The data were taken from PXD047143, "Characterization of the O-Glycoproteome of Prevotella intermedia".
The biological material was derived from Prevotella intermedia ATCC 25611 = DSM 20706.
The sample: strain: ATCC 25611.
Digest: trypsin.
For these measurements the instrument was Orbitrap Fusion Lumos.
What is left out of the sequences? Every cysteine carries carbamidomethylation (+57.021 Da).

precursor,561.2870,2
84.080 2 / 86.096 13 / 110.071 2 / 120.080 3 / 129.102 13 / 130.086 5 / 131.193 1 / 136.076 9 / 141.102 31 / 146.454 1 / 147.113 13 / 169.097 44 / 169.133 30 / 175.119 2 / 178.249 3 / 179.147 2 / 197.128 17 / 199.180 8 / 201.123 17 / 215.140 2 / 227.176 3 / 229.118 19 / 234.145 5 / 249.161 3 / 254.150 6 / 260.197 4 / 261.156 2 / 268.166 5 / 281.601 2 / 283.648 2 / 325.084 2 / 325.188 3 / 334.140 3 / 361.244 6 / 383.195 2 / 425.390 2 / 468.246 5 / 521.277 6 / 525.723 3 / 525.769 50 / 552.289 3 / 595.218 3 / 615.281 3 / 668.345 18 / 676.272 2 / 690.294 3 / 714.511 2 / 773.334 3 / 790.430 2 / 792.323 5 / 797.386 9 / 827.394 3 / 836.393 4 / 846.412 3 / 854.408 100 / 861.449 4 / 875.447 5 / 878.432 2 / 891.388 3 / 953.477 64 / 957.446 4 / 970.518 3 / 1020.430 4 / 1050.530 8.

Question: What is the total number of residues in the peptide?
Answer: Residue count: 10.

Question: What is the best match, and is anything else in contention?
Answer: APVGEFCTLK
Confidence in the match: 0.99

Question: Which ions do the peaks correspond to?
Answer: 147.113 = y1, 260.197 = y2, 361.244 = y3, 521.277 = y4, 668.345 = y5, 797.386 = y6, 854.408 = y7, 953.477 = y8, 1050.530 = y9, 525.769 = y9++, 169.097 = b2, 268.166 = b3, 325.188 = b4, 129.102 = y1-H2O, 130.086 = y1-NH3, 836.393 = y7-H2O, 957.446 = b9-H2O, 141.102 = a2, 169.133 = int. PV-CO, 197.128 = int. PV, 215.140 = int. TL, 254.150 = int. PVG, 334.140 = int. GEF, 383.195 = int. PVGE, 690.294 = int. PVGEFC, 84.080 = imm. K-NH3, 86.096 = imm. L/I, 120.080 = imm. F

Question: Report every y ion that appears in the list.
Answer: y1, y2, y3, y4, y5, y6, y7, y8 and y9.

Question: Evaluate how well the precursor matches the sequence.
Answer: The theoretical m/z is 561.2866, which gives an error of +0.7 ppm.